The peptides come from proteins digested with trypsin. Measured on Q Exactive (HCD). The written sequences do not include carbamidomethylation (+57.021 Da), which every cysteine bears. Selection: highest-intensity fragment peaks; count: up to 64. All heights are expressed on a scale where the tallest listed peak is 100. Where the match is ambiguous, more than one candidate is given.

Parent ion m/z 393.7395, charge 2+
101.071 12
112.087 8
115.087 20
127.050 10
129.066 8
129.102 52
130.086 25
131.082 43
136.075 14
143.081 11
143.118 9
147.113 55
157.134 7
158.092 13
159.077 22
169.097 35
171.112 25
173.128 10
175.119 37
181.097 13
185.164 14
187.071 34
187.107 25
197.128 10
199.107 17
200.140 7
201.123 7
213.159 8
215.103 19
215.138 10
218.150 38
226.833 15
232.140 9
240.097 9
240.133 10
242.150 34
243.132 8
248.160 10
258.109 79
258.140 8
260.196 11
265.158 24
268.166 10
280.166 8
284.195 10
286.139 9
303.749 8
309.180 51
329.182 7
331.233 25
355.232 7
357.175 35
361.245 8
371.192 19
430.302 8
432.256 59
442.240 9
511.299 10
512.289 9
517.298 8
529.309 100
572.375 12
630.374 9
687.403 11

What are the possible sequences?
* VDAAVLAK, near certain, 99%

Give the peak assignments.
y1: 147.113
y2: 218.150
y3: 331.233
y4: 430.302
y6: 572.375
y7: 687.403
b2: 215.103
b3: 286.139
b4: 357.175
y1-H2O: 129.102
y1-NH3: 130.086
y2-H2O: 200.140
y2-NH3: 201.123
a2: 187.107
a4: 329.182
internal AAV: 242.150
internal DAA: 258.109
internal AVL: 284.195
internal AAVL: 355.232